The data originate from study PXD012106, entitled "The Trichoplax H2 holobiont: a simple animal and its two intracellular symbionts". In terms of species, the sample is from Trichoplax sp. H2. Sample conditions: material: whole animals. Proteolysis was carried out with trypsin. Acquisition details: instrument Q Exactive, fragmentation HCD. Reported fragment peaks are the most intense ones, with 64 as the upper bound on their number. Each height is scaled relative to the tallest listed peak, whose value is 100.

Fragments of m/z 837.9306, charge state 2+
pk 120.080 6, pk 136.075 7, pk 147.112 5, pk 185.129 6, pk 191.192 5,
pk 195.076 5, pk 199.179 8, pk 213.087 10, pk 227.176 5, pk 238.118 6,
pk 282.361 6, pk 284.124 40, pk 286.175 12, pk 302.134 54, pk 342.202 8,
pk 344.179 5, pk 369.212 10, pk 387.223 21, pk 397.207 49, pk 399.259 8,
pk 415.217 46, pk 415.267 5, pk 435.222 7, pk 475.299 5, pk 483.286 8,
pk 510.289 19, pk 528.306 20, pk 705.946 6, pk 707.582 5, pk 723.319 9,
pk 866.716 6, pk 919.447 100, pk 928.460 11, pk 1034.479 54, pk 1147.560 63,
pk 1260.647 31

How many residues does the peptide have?
16 residues in total.

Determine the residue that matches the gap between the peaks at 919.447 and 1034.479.
Subtraction gives 115.032, which matches the residue mass of aspartate (D) (115.027).

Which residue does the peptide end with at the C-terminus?
Lysine, i.e. K.

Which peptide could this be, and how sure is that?
ETALLIDPVNSSSSNK [0.99]

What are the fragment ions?
* 147.112 = y1
* 435.222 = y4
* 723.319 = y7
* 919.447 = y9
* 1034.479 = y10
* 1147.560 = y11
* 1260.647 = y12
* 302.134 = b3
* 415.217 = b4
* 528.306 = b5
* 213.087 = b2-H2O
* 284.124 = b3-H2O
* 397.207 = b4-H2O
* 510.289 = b5-H2O
* 387.223 = a4
* 185.129 = internal AL
* 199.179 = internal LL-CO
* 227.176 = internal LL
* 286.175 = internal TAL
* 342.202 = internal LID
* 399.259 = internal TALL

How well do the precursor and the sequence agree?
That is an error of -0.3 ppm, since the calculated m/z is 837.9309.